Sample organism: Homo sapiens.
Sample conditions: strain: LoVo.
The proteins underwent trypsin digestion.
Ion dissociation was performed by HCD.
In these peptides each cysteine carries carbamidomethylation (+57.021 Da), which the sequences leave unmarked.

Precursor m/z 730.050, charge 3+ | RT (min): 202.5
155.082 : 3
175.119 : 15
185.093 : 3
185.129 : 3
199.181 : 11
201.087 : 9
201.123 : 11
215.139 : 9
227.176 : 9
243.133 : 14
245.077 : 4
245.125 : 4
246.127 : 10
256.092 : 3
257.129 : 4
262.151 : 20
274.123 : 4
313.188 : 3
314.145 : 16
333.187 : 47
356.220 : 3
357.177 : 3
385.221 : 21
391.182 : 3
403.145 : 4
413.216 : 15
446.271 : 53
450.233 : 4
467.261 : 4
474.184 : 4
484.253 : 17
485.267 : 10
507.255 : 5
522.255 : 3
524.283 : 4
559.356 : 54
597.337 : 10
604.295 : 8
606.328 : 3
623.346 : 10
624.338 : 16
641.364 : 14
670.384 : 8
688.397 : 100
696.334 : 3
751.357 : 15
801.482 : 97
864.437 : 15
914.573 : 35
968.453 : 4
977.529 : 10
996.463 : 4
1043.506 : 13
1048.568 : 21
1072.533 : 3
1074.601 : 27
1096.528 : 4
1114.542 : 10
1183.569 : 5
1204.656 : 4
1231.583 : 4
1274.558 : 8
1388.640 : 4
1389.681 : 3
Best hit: [Carbamyl]-EAIKGVGTDEACLIEILASR
Certainty: secure, 99%
Formula: C92H158N26O33S
Intensity explained: 74%
Bond coverage: 14 of 19
Source protein: Annexin A11 (ANXA11, P50995)
Residues: 283-302
Organism: Homo sapiens
Measured neutral mass: 2187.128 Da
Interpreted peaks:
| m/z | ion |
|---|---|
| 175.119 | y1 |
| 185.129 | internal AI |
| 199.181 | internal LI-CO |
| 201.087 | internal EA |
| 215.139 | internal IE-CO |
| 227.176 | internal LI |
| 243.133 | internal IE |
| 245.077 | internal DE |
| 245.125 | y2-NH3 |
| 246.127 | internal CL-CO |
| 262.151 | y2 |
| 274.123 | internal CL |
| 333.187 | y3 |
| 356.220 | internal LIE |
| 357.177 | b3 |
| 403.145 | internal GTDE |
| 446.271 | y4 |
| 467.261 | b4-H2O |
| 485.267 | b4 |
| 522.255 | b10++ |
| 524.283 | b5-H2O |
| 559.356 | y5 |
| 623.346 | b6-H2O |
| 624.338 | b6-NH3 |
| 641.364 | b6 |
| 670.384 | y6-H2O |
| 688.397 | y6 |
| 801.482 | y7 |
| 914.573 | y8 |
| 1043.506 | b10 |
| 1074.601 | y9 |
| 1096.528 | b11-H2O |
| 1114.542 | b11 |
| 1274.558 | b12 |
| 1389.681 | y12 |